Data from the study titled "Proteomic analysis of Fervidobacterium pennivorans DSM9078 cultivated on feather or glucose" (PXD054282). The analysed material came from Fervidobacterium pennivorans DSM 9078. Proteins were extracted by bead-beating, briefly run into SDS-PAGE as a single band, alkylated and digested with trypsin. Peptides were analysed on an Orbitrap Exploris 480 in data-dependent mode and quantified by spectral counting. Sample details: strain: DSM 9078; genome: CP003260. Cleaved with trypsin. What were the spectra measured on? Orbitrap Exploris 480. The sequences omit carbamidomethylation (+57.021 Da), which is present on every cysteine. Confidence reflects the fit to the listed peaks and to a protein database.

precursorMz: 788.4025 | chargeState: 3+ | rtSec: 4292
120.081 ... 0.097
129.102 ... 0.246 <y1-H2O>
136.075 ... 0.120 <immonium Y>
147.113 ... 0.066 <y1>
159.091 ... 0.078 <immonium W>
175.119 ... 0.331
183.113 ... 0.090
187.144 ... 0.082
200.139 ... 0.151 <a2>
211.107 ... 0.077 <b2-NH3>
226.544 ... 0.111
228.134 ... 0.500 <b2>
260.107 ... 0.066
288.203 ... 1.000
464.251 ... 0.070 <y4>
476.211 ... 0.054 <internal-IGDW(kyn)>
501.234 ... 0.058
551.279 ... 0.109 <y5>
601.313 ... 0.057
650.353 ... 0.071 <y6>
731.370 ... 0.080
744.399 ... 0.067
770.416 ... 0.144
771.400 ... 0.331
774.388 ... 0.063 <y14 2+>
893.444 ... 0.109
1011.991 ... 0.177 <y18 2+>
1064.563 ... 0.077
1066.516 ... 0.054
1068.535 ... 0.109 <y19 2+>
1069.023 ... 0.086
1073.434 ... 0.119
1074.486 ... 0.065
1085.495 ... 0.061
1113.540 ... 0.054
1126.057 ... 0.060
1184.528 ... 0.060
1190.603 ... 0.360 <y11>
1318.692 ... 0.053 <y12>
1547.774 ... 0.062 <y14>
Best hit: INIGDW(kyn)INDKPSEQVVSGPYK
P(correct): 35%